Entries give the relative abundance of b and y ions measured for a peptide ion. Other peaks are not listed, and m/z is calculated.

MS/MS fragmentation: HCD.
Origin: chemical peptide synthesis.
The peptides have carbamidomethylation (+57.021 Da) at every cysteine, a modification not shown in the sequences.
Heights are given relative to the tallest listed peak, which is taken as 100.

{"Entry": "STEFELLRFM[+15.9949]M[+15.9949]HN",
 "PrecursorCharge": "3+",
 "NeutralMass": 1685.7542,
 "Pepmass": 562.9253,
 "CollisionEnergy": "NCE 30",
 "MZ": [133.0608,189.0870,270.1197,318.1296,417.1551,434.1837,490.7257,547.2677,611.7890,685.3232,709.3282,711.2589,749.8445,800.3683,867.3600,980.4441],
 "intensity": [14.0,39.0,13.0,6.0,5.0,10.0,14.0,32.0,40.0,100.0,21.0,5.0,98.0,6.0,2.0,2.0],
 "assignment": ["y1","b2","y2","b3","y3","y6++","y7++","y8++","y9++","y10++","b11++","y5","y11++","y12++","y6","y7"]}

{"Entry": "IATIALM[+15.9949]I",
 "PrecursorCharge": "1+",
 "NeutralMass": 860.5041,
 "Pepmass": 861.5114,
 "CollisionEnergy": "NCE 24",
 "MZ": [279.1373,286.1761,392.2214,399.2602,463.2585,470.2973,576.3425,583.3813,677.3902,730.4167,748.4274],
 "intensity": [30.0,10.0,74.0,17.0,77.0,100.0,28.0,100.0,34.0,82.0,5.0],
 "assignment": ["y2","b3","y3","b4","y4","b5","y5","b6","y6","b7","y7"]}

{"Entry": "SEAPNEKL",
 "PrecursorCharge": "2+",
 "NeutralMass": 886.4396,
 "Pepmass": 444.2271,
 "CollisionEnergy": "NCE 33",
 "MZ": [132.1019,217.0819,260.1969,288.1190,300.6712,336.1898,389.2395,503.2824,600.3351,671.3723],
 "intensity": [5.0,100.0,12.0,7.0,24.0,4.0,7.0,11.0,50.0,42.0],
 "assignment": ["y1","b2","y2","b3","y5++","y6++","y3","y4","y5","y6"]}